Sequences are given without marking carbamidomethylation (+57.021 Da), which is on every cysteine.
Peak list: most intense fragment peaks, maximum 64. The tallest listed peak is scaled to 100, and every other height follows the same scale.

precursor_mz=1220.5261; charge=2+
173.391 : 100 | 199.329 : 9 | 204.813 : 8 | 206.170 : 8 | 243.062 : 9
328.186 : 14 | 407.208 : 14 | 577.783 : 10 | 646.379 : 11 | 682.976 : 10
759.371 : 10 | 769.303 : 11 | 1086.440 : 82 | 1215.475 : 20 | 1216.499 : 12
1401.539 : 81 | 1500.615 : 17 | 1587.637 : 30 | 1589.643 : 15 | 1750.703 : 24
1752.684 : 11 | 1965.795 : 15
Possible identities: {"VLDFGGTYSVGEEPGYCSDMTR": "90%"}
Modifications: only the fixed ones
Molecular formula: C104H154N26O38S2
Calculated mass: 2439.0359 Da
Error: +0.7 ppm
Backbone bonds with an ion: 10 of 21
Protein match: Putative peptidase (FEAC_01050, A0A0D8FXW7)
Species: Ferrimicrobium acidiphilum
Neutral mass: 2439.038 Da
Specificity: one end was not made by the enzyme
Order not fixed by the main ion series: V1-D3, G5-T7, G11-E12, P14-Y16, C17-D19, M20-R22
Peak labels: 328.186 = b3; 407.208 = y3; 769.303 = y6; 1086.440 = y9; 1215.475 = y10; 1401.539 = y12; 1500.615 = y13; 1587.637 = y14; 1750.703 = y15; 1965.795 = y18

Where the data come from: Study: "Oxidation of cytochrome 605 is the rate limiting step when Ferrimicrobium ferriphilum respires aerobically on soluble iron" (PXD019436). This sample is of Ferrimicrobium acidiphilum DSM 19497 origin. Proteins were proteolysed with trypsin. The instrument was Orbitrap Fusion, and the fragmentation method was HCD.